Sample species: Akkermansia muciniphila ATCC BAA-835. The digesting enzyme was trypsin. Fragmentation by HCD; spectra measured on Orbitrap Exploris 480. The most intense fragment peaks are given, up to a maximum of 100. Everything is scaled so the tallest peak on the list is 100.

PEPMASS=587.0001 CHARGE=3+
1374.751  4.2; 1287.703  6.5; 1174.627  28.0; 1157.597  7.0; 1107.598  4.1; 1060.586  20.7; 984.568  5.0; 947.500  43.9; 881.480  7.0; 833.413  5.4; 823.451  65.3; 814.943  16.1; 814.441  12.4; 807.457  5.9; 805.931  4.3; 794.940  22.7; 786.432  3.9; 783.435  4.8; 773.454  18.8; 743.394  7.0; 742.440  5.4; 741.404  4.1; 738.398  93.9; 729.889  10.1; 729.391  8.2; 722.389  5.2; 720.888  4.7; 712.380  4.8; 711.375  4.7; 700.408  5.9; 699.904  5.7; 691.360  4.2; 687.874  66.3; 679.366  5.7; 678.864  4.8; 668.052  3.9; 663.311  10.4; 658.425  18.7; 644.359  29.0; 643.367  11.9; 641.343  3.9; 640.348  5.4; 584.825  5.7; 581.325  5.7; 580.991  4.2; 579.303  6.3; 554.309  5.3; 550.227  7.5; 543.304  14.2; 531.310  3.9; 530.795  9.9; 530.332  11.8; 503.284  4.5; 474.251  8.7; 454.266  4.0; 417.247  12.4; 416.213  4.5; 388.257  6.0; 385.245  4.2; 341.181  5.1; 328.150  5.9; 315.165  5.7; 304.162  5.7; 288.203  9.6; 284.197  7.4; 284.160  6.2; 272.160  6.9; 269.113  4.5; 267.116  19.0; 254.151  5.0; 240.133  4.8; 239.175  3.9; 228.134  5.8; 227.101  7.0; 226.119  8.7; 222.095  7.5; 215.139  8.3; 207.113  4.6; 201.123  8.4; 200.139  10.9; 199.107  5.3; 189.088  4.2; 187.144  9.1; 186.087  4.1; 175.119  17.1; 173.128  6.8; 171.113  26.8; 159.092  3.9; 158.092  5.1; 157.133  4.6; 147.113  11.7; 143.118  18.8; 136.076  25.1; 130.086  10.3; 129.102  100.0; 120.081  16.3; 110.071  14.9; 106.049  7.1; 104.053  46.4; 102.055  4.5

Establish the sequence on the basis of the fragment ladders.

A neutral mass of 1757.978 Da follows from the precursor at m/z 587.0001 with charge 3+.

y series from the C-terminal end, starting value H2O + H+ (19.018):
y1 175.119: +156.101 = R
y2 304.162: +129.043 = E
y3 417.247: +113.085 = L/I
y4 530.332: +113.085 = L/I
y5 658.425: +128.093 = K
y6 773.454: +115.029 = D
y ion 947.500: +174.046 = a gap, perhaps A + C, or S + S
y ion 1060.586: +113.086 = L/I
y ion 1174.627: +114.041 = N
y ion 1287.703: +113.076 = L/I
y ion 1374.751: +87.048 = S
From the last y ion to the whole peptide (MH+): 384.23 = a stretch of undetermined residues

b fragments, read from the N-terminus, starting with one proton (1.007):
b2 171.113: +170.106 = a gap, perhaps A + V, or G + L/I
b3 284.197: +113.084 = L/I
b4 385.245: +101.048 = T

Sequence with mass gaps: [gap 170.106]LTSLNL[gap 174.046]DKLLER. I and L are not distinguished.

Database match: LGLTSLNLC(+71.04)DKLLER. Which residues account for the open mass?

170.106 = LG (calculated 170.106)
174.046 = C(+71.04) (calculated 174.046)
Its calculated mass is 1757.971 Da, and the precursor gives 1757.978.

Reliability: 0.90
Identified fragments: 738.398: y12 2+; 687.874: y11 2+; 823.451: y14 2+; 947.500: y7; 644.359: y10 2+; 1174.627: y9; 171.113: b2; 794.940: y13 2+; 1060.586: y8; 773.454: y6; 143.118: a2; 658.425: y5; 175.119: y1; 814.943: y14-NH3 2+; 417.247: y3; 814.441: y14-H2O 2+; 530.332: y4; 200.139: int LN-CO; 729.889: y12-NH3 2+; 530.795: y8 2+; 187.144: int LT-CO; 474.251: y7 2+; 201.123: int SL; 215.139: int LT; 729.391: y12-H2O 2+; 284.197: b3; 1157.597: y9-NH3; 272.160: int GLT; 173.128: int SL-CO; 1287.703: y10; 579.303: y9-NH3 2+; 228.134: int LN; 315.165: int SLN; 304.162: y2; 679.366: y11-NH3 2+; 581.325: precursor-NH3 3+; 158.092: y1-NH3; 254.151: int GLT-H2O; 678.864: y11-H2O 2+; 416.213: int TSLN; 102.055: imm(E); 385.245: b4; 580.991: precursor-H2O 3+; 189.088: int TS; 1374.751: y11; 454.266: b5-H2O; 786.432: y13-NH3 2+